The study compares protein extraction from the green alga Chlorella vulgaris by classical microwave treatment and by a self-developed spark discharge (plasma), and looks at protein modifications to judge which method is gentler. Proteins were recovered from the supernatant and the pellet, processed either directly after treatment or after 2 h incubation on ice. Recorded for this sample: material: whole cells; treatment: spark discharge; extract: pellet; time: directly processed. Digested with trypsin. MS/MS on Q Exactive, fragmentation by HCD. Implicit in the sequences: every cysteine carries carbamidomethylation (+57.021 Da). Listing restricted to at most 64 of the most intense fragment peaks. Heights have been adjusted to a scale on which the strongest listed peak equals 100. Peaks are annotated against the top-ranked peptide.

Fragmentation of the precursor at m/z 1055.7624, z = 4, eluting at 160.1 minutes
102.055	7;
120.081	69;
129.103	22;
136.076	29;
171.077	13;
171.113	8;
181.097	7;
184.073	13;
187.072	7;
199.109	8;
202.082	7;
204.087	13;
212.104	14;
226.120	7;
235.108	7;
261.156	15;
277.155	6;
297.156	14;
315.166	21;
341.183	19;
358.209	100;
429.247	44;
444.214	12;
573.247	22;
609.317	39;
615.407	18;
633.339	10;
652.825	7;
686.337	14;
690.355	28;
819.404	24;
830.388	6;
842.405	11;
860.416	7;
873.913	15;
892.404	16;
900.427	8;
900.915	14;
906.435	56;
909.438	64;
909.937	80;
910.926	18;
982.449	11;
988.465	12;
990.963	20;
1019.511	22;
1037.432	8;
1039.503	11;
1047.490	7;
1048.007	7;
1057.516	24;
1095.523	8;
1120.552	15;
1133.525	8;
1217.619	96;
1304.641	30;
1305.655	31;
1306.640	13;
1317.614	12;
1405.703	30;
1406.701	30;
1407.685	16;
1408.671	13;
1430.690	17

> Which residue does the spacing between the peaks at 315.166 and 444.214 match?
The residue mass of glutamate (E) is 129.043, which matches the gap of 129.048.

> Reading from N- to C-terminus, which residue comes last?
Residue: lysine (K).

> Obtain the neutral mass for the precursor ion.
That works out to 4219.020 Da: (m/z − 1.00728) × 4.

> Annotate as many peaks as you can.
102.055 imm(E), 120.081 imm(F), 129.103 y1-18, 136.076 imm(Y), 171.113 int(LG), 181.097 int(PT-18), 184.073 b2-18, 187.072 int(GE), 199.109 int(PT), 202.082 b2, 212.104 int(PN), 235.108 int(AY), 261.156 y2, 277.155 int(YL), 297.156 b3-18, 315.166 b3, 341.183 y3-17, 358.209 y3, 429.247 y4, 444.214 b4, 573.247 b5, 609.317 y12^2, 633.339 y6, 652.825 y13^2, 686.337 b6, 690.355 y7, 819.404 y8, 830.388 b8, 873.913 b16^2, 900.427 b17-18^2, 900.915 b17-17^2, 906.435 y9, 909.438 b17^2, 909.937 b17^2 M+1, 982.449 b18-17^2, 990.963 b18^2, 1019.511 y10, 1047.490 b19^2, 1095.523 b20-17^2, 1120.552 y11, 1217.619 y12, 1304.641 y13, 1305.655 y13 M+1, 1317.614 b12, 1405.703 y14, 1406.701 y14 M+1, 1430.690 b13

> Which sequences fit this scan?
1) NSIEELGSPDKFLSDNAYLLGESTSFTSPTLSEGGFAPNK | firm

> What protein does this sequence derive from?
PsbP C-terminal domain-containing protein (D9Q98_003781, A0A9D4YXG9), residues 130 to 169.

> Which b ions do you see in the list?
b2, b3, b4, b5, b6, b8, b12, b13, b16, b17, b18 and b19.

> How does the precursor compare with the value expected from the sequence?
The expected m/z is 1055.7603, making the error +2.0 ppm.